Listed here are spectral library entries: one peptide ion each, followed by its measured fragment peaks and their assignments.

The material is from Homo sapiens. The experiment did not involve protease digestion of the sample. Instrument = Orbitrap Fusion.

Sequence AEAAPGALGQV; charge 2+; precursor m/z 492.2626
101.069 12
102.055 17 immonium E
110.071 4
118.086 15 y1
120.081 16
129.066 7
129.102 22
136.076 20
141.066 4
155.082 29
157.133 6
159.077 5
169.061 4
173.092 42 a2
173.439 14
183.113 13
185.092 7
199.108 4
201.087 100 b2
201.123 4
213.087 8
216.098 7
221.092 4
226.119 68 int. APG
227.103 9
228.135 17 y2-H2O
229.118 33 y2-NH3
254.113 4 b3-H2O
259.164 4
272.124 69 b3
286.140 18 y3-NH3
297.157 14 int. AAPG
299.172 11 int. LGQ
300.120 5
311.208 28
315.166 9 a4
339.202 29 int. PGAL
341.218 9
342.129 7
343.163 7 b4
343.209 7
351.202 4
368.230 9
371.168 26
371.240 8
382.246 8
396.224 13 int. PGALG
408.186 4
410.242 4
413.252 16
421.996 4
426.199 4
479.226 4 b6-H2O
497.237 10 b6
524.283 20 int. PGALGQ
540.282 4 a7
568.274 28 b7
610.320 5
623.354 4
641.363 46 y7
664.283 4
747.440 7
880.344 4
880.447 4
Conf.: 99%

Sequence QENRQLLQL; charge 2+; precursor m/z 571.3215
101.070 23 a1
104.053 11
120.081 6
129.065 5
132.102 7 y1
136.076 35
165.054 16
173.445 26
182.081 17
197.129 13
199.180 8
214.119 6
216.098 12
237.087 8
241.082 6 b2-NH3
242.150 36 y2-H2O
243.134 30 y2-NH3
260.161 6 y2
262.071 23
279.097 18
296.124 7
312.119 16
319.654 17 b5-H2O(2+)
320.147 5 b5-NH3(2+)
328.199 17
328.660 12 b5(2+)
332.161 6
362.198 19
371.204 19
376.195 22 b6-H2O(2+)
383.276 14
385.202 7 b6(2+)
432.740 8 b7-H2O(2+)
458.311 27
496.767 23 b8-H2O(2+)
511.225 8 b4-NH3
528.255 24 b4
553.803 6
562.318 17 precursor-H2O(2+)
580.238 20
598.247 42
616.259 6
622.256 6
628.320 6 a5
639.285 61 b5-NH3
656.311 32 b5
724.374 20
730.275 5
735.340 10
741.402 46 a6
751.386 18 b6-H2O
752.370 63 b6-NH3
769.397 68 b6
813.424 5
837.460 23
854.486 73 a7
864.474 15 b7-H2O
865.457 32 b7-NH3
882.479 100 b7
884.534 8 y7
928.604 6
982.562 6
993.513 8 b8-NH3
1010.531 8 b8
Conf.: 99%